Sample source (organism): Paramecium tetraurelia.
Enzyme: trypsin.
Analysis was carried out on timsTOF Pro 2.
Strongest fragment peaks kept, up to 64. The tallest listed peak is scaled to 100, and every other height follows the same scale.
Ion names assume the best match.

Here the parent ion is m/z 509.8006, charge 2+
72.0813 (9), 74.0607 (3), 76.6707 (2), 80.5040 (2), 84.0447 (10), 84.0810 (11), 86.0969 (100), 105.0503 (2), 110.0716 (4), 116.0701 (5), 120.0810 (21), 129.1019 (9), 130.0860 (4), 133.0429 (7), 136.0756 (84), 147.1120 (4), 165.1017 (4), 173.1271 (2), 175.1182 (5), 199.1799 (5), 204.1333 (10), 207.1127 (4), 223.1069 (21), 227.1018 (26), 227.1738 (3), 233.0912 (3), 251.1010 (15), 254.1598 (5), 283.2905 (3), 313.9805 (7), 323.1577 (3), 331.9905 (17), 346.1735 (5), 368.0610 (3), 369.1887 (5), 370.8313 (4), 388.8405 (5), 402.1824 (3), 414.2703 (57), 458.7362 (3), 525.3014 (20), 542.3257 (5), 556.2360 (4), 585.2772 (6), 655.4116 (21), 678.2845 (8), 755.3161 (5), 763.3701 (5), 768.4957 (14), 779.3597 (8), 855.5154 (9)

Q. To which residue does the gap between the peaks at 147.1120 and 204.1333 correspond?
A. A residue mass of 57.0215, that of glycine (G), matches the observed gap of 57.0213.

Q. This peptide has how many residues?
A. Residue count: 9.

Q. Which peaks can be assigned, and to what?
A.
imm(Q-NH3): 84.0447
imm(K-NH3): 84.0810
imm(L/I): 86.0969
y1-H2O: 129.1019
y1-NH3: 130.0860
imm(Y): 136.0756
y1: 147.1120
int. II-CO: 199.1799
y2: 204.1333
a2: 223.1069
int. II: 227.1738
b2-H2O: 233.0912
b2: 251.1010
b3-H2O: 346.1735
y4: 414.2703
y5-NH3: 525.3014
y5: 542.3257
y6: 655.4116
y7: 768.4957
y8: 855.5154

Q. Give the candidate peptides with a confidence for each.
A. YSIIQPLGK
Estimated confidence: near certain, 99%
Alternatives: nothing close

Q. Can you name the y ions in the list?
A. y1, y2, y4, y5, y6, y7 and y8.

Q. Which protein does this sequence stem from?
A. RING-type domain-containing protein (GSPATT00030820001, A0BNR4), residues 102 to 110.